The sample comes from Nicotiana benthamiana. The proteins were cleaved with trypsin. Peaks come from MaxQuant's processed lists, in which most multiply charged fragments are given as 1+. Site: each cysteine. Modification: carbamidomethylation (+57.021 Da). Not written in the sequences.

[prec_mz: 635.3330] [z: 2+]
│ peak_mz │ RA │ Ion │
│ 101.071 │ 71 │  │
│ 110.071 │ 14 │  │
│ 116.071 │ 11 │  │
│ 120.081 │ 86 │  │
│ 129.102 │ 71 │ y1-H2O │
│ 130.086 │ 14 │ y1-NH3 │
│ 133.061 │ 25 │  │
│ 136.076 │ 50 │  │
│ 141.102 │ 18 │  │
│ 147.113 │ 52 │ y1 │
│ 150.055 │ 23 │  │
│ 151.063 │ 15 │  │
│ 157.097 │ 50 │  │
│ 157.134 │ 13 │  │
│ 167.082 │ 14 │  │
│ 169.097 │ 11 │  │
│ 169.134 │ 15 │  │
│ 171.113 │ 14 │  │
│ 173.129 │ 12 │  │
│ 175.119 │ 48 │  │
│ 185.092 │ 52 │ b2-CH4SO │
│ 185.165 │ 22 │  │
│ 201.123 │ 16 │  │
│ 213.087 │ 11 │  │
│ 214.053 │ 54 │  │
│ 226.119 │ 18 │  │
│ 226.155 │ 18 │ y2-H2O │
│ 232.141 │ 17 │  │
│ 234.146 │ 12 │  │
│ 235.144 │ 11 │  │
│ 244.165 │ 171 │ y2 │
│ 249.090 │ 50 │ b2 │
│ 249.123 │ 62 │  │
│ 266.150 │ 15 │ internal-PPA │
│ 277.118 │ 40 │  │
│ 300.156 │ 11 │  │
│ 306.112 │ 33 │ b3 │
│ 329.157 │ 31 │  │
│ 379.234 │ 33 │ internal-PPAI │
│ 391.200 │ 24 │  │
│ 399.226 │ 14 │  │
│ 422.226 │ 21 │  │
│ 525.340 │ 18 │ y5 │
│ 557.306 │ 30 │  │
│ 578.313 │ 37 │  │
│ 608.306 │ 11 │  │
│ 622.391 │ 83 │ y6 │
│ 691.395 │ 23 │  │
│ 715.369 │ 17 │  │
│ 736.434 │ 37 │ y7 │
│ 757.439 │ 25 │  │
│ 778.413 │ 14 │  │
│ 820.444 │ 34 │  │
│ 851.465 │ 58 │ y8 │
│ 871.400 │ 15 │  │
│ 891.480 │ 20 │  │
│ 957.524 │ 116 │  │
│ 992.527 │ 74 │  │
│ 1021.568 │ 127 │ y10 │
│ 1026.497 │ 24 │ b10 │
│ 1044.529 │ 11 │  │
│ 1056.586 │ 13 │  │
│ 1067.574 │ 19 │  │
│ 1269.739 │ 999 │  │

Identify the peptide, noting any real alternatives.
#1 TM(+15.99)GLDNPPAIPK	90%

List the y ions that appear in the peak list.
y1, y2, y5, y6, y7, y8 and y10.

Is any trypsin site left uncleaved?
Missed cleavages: none.

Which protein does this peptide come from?
ATP-dependent RNA helicase (LOC104209998, A0A1U7V4C9, Nicotiana sylvestris), residues 845 to 856 (not unique: other genes encoding it, 1).

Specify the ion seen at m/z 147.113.
Ion: y1. m/z: 147.113. Corresponds to the last residue (K), charge 1+.